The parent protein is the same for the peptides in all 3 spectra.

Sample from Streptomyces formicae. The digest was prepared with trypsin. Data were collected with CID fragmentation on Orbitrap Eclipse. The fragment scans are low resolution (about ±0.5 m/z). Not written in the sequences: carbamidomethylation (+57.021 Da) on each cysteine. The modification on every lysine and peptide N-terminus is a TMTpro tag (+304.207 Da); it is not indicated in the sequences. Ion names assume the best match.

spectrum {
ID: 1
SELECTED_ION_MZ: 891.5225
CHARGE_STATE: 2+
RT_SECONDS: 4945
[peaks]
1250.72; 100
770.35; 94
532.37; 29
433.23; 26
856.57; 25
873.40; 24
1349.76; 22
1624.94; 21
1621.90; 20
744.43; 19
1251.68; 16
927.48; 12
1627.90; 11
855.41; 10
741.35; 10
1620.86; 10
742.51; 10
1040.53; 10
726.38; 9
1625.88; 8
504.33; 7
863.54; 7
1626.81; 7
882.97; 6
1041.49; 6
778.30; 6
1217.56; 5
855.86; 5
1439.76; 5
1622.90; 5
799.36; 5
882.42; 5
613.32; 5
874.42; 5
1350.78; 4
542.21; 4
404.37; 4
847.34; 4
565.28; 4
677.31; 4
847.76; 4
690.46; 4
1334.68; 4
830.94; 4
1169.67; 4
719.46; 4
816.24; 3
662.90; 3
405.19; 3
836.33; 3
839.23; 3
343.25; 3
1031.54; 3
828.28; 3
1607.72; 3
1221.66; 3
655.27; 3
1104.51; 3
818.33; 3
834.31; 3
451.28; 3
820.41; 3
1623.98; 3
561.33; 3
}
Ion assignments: [(343.25, "y3 +PAR"), (542.21, "y5 +QA"), (613.32, "y6 +A"), (741.35, "y8 +GA"), (927.48, "y9 +W"), (1040.53, "y10 +L"), (1250.72, "y12 +PL"), (1349.76, "y13 +V"), (433.23, "b1 +Q"), (532.37, "b2 +V"), (855.41, "b5 +PLL"), (1169.67, "b8 +WGA"), (1439.76, "b11 +AQA"), (504.33, "a2"), (1251.68, "y12 isotope")]
Proposed peptide: QVPLLWGAAQAPAR
Chance of being right: 99%
Close rivals: none close

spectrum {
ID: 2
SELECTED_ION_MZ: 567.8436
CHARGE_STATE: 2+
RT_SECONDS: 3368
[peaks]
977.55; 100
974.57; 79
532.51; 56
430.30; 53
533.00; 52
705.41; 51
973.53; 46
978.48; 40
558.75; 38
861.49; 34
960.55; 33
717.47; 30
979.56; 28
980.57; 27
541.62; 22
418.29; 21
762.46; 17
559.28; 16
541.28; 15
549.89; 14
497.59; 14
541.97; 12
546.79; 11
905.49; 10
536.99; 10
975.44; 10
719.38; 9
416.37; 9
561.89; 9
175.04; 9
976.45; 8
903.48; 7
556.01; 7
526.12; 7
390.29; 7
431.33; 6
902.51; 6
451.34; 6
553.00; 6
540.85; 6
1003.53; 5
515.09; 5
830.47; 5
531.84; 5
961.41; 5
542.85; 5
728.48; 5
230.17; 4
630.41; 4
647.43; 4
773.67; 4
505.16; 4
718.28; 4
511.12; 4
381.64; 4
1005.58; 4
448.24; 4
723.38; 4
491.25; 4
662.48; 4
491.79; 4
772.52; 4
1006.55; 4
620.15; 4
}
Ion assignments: [(175.04, "y1 +R"), (430.30, "y4 +GVV"), (559.28, "y5 +E"), (630.41, "y6 +A"), (717.47, "y7 +S"), (418.29, "b1 +L"), (705.41, "b4 +SAE"), (762.46, "b5 +G"), (861.49, "b6 +V"), (960.55, "b7 +V"), (541.28, "y5-H2O"), (390.29, "a1"), (558.75, "precursor-H2O²⁺"), (431.33, "y4 isotope"), (718.28, "y7 isotope"), (961.41, "b7 isotope")]
Proposed peptide: LSAEGVVR
Chance of being right: 99%
Close rivals: none close

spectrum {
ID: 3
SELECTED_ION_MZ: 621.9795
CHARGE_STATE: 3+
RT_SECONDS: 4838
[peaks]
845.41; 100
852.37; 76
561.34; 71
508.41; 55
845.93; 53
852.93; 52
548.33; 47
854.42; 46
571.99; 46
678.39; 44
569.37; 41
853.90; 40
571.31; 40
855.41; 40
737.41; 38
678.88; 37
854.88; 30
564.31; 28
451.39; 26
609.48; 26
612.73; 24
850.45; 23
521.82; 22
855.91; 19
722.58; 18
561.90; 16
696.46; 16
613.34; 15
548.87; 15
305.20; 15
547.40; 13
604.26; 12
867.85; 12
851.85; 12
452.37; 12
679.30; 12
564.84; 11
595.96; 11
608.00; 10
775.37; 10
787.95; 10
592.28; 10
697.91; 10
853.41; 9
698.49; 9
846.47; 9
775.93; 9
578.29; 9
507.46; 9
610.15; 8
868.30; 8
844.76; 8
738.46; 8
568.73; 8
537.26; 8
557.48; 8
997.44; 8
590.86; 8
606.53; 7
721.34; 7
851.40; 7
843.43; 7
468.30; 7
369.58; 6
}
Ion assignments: [(609.48, "y4"), (537.26, "b2 +TM"), (737.41, "b4 +AE"), (850.45, "b5 +L"), (787.95, "b10²⁺"), (845.41, "b11²⁺ +D"), (592.28, "y4-NH3"), (851.40, "b5 isotope")]
Proposed peptide: TMAELFEEYRDR
Chance of being right: 99%
Close rivals: none close

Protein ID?
UDP-glucose 4-epimerase (KY5_0512, A0A291Q1C5).

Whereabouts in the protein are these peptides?
LSAEGVVR (147-154), QVPLLWGAAQAPAR (216-229), TMAELFEEYRDR (293-304).

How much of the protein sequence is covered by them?
Residue count: 34 covered of 326 total (10%).